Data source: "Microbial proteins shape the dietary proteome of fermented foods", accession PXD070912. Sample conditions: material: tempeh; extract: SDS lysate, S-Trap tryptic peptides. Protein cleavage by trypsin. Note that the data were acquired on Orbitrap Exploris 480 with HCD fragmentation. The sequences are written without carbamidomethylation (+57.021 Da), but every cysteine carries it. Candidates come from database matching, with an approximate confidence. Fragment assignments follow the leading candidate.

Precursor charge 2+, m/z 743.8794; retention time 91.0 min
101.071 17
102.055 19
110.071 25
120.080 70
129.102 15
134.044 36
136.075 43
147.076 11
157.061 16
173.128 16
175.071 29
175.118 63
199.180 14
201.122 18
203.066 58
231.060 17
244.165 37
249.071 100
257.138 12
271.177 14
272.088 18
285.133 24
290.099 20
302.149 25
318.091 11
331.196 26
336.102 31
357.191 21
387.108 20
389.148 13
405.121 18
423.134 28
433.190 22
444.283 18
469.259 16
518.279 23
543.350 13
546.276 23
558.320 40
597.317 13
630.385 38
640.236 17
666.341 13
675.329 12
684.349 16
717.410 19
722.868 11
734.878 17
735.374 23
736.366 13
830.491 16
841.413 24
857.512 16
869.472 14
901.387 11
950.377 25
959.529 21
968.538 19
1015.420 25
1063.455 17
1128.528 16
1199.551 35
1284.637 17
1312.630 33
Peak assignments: 175.118 -> y1 +R | 717.410 -> y6 | 830.491 -> y7 +L | 959.529 -> y8 +E | 558.320 -> y9++ +R | 901.387 -> b7 | 1015.420 -> b8 +N | 1128.528 -> b9 +L | 1199.551 -> b10 +A | 1312.630 -> b11 +I | 271.177 -> y2-NH3 | 640.236 -> b5-NH3 | 1284.637 -> a11 | 734.878 -> precursor-H2O++ | 101.071 -> Q immonium | 102.055 -> E immonium | 735.374 -> precursor-H2O++ iso1
Leading candidate: (pyro)-QMERELMNLAIR
How sure: near certain
Elemental formula: C62H107N19O19S2 | Theoretical neutral mass: 1485.7432 Da | Mass error: +0.7 ppm | Intensity explained: 26% | Bonds covered: 9 of 11 | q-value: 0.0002 | Precursor neutral mass: 1485.744 Da
Likely interfering peptide: FGPMIQCDLSSDD, charge 2, m/z 742.80; its peaks: 134.044 -> y1 | 249.071 -> y2 | 302.149 -> b3 | 336.102 -> y3 | 423.134 -> y4 | 433.190 -> b4 | 546.276 -> b5